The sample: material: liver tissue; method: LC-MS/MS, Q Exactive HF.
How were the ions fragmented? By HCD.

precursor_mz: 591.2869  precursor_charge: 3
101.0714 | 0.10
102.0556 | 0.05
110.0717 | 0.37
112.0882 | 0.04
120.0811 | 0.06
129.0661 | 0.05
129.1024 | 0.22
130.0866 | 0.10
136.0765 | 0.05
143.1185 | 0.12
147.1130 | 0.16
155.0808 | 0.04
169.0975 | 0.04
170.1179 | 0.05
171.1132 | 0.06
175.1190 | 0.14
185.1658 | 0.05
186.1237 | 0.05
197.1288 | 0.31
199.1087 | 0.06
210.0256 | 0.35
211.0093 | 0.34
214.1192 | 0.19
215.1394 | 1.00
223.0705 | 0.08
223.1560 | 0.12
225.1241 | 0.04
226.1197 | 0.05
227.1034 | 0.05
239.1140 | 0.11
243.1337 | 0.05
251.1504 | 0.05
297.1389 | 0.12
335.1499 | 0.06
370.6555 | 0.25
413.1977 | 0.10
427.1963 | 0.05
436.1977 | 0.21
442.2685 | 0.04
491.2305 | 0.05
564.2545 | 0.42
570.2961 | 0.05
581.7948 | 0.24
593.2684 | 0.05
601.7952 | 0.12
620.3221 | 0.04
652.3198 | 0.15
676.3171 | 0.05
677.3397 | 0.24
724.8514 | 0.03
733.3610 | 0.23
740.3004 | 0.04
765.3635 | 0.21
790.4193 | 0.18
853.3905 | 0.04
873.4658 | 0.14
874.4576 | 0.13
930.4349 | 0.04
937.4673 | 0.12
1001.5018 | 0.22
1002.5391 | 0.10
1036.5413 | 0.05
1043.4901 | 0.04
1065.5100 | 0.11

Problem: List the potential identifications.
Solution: ELPETHQM[Oxidation]LLQTC[Carbamidomethyl]R
Est. probability: 0.99
Also possible: nothing close

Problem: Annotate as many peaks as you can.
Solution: imm Q (101.07) | a1 (102.06) | imm H (110.07) | imm R-NH3 (112.09) | y1 (175.12) | internal-PE-CO (199.11) | a2 (215.14) | b2-H2O (225.12) | internal-PE (227.10) | internal-TH (239.11) | b2 (243.13) | y2 (335.15) | y3 (436.20) | y4 (564.25) | internal-PETHQ (593.27) | y9(2+) (601.80) | y10(2+) (652.32) | y5 (677.34) | y12-CH4SO(2+) (733.36) | internal-PETHQM[Oxidation] (740.30) | y12(2+) (765.36) | y6 (790.42) | y7-CH4SO (873.47) | y7 (937.47) | y8 (1065.51)

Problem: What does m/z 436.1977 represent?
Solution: Peak m/z 436.1977 -> y3: the last 3 residues (TCR), charge 1+.

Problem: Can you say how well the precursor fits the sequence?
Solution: The theoretical m/z is 591.2870, which gives an error of -0.2 ppm.

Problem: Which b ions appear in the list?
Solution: b2.